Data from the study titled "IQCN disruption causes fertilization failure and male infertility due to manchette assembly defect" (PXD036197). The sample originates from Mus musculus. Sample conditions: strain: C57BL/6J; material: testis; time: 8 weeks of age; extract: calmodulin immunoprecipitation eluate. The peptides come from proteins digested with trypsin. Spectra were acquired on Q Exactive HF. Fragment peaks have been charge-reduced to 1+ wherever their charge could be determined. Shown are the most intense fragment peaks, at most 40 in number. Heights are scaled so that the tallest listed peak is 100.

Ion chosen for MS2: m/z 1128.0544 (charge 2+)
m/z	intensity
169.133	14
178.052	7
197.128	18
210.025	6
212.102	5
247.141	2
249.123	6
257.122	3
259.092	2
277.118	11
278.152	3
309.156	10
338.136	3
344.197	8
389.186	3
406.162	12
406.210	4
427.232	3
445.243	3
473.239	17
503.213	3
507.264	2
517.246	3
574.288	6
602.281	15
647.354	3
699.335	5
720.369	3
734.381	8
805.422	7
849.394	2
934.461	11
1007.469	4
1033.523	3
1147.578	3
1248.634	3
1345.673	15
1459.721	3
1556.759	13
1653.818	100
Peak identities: a2 169.133; b2 197.128; PN internal 212.102; VF internal 247.141; FE-CO internal 249.123; QQ internal 257.122; EE internal 259.092; FE internal 277.118; y2 278.152; PPN internal 309.156; b3 344.197; y3-NH3 389.186; FEE internal 406.162; y3 406.210; a4 445.243; b4 473.239; FEEP internal 503.213; y4-NH3 517.246; y10^2 574.288; b5 602.281; y5 647.354; b6 699.335; y6 734.381; y7 805.422; y8 934.461; b9 1007.469; y9 1033.523; y10 1147.578; y11 1248.634; y12 1345.673; y13 1459.721; y14 1556.759; y15 1653.818
Peptide: PVFEEPPNPTNVEASLQQMK [very strong, 99%]
Modified residues: none | Elemental formula: C99H155N25O33S | Calculated monoisotopic mass: 2254.0940 Da | Error: +0.1 ppm | Intensity explained: 93% | Cleavages seen: 16 of 19 | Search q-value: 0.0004 | Organism: Mus musculus | Neutral mass: 2254.094 Da